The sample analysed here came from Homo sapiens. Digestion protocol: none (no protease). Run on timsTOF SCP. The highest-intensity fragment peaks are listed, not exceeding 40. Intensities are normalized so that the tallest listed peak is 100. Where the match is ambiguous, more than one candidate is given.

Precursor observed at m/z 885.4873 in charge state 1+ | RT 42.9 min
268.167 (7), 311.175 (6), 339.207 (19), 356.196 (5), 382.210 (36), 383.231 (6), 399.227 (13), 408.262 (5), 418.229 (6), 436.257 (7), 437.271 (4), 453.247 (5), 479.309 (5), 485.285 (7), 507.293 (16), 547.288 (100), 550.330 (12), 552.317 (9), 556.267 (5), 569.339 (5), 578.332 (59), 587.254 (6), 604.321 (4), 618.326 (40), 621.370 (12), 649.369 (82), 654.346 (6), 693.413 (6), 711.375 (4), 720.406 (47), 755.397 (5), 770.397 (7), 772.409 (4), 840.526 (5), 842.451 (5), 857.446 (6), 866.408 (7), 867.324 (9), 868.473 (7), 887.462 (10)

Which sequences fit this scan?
{"PALGPAAAAF": "secure, 99%"}

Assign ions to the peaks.
- y6, 547.29
- b4, 339.21
- b5, 436.26
- b6, 507.29
- b7, 578.33
- b8, 649.37
- b9, 720.41
- a5, 408.26
- a7, 550.33
- a8, 621.37
- int LGP, 268.17
- int PAAA, 311.18
- int PAAAA, 382.21